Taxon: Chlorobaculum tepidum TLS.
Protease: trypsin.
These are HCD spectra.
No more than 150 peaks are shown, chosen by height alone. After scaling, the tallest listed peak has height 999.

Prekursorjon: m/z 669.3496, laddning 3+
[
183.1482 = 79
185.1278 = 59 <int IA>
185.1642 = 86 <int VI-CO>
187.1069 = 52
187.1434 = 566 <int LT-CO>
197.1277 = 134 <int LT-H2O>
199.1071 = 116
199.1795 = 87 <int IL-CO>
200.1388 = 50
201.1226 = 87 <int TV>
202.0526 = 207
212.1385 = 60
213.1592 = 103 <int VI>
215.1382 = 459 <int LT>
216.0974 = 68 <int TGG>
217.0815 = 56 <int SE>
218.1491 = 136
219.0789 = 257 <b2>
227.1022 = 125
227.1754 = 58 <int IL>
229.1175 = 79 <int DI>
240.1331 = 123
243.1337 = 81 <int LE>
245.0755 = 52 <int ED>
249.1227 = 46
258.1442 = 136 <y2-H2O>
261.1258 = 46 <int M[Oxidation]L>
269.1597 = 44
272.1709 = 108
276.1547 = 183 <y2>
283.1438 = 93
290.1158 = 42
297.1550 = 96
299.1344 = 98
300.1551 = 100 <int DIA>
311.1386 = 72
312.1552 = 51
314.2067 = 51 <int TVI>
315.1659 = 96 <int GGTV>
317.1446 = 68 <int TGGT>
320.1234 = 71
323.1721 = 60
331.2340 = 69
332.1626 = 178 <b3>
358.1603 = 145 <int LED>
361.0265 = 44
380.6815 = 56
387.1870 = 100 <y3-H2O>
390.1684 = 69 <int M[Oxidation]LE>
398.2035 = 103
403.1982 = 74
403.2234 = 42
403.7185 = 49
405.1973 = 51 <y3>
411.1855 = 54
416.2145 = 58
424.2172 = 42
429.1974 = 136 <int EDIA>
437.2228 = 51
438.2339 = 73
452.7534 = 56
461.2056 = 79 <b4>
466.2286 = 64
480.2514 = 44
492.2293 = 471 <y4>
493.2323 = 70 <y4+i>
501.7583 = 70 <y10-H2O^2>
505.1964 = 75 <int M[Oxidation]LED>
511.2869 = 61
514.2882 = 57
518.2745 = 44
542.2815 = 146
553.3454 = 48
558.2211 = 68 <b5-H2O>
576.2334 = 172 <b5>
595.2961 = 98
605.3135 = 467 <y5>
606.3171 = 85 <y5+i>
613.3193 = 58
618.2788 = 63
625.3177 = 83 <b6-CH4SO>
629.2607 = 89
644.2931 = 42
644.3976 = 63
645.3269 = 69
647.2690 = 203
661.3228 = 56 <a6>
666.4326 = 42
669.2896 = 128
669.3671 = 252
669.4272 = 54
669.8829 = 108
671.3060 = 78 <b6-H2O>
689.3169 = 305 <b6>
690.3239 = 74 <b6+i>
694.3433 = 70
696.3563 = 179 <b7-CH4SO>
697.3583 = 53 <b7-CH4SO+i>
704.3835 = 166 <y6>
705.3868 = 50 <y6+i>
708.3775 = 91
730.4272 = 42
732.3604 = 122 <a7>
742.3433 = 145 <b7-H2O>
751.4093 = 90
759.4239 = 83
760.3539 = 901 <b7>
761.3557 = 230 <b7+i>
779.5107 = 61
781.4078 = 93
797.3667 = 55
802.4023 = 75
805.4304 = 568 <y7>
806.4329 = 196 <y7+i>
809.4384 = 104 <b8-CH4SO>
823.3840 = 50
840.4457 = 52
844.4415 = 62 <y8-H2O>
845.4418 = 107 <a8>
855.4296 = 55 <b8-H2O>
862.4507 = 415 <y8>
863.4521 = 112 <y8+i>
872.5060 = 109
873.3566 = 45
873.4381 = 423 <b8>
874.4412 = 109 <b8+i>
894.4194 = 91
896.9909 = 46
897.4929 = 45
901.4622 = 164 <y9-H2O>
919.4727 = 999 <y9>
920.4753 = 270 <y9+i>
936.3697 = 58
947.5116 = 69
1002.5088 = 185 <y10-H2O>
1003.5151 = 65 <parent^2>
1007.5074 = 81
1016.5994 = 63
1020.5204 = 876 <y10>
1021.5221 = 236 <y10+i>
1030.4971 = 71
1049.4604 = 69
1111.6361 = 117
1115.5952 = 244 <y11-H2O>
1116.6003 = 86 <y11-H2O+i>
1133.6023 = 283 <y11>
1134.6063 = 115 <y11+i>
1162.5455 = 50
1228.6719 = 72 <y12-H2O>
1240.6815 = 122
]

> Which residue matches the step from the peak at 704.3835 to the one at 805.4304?
A residue mass of 101.0477, that of threonine (T), matches the observed gap of 101.0469.

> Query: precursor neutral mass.
2005.027 Da, i.e. (m/z − 1.00728) × 3.

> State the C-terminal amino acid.
K = lysine.

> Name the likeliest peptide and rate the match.
AM[Oxidation]LEDIAILTGGTVISEEK 0.99

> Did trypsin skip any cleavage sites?
The peptide contains none.

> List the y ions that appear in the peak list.
y2, y3, y4, y5, y6, y7, y8, y9, y10 and y11.